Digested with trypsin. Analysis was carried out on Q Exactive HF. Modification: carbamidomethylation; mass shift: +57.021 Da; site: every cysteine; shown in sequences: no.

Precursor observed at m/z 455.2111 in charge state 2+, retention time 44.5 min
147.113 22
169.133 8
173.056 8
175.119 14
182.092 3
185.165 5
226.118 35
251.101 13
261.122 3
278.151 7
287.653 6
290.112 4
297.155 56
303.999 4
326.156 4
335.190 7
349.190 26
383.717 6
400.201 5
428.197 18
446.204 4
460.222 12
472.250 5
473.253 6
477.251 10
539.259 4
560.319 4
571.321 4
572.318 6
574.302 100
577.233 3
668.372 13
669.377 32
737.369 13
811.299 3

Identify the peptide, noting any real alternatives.
1. GDYPQAMK (secure)

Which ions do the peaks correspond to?
mz,ion
574.302,y5
297.155,internal-PQA
226.118,internal-PQ
349.190,y3
147.113,y1
428.197,internal-PQAM
737.369,y6
460.222,y4-NH3
477.251,y4
173.056,b2
278.151,y2
287.653,y5²⁺
446.204,precursor-H2O²⁺
261.122,y2-NH3

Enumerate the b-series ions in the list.
b2.

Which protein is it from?
Stress-induced-phosphoprotein 1 (STIP1, P31948), residues 374 to 381.

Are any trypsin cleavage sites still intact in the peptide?
Zero missed sites.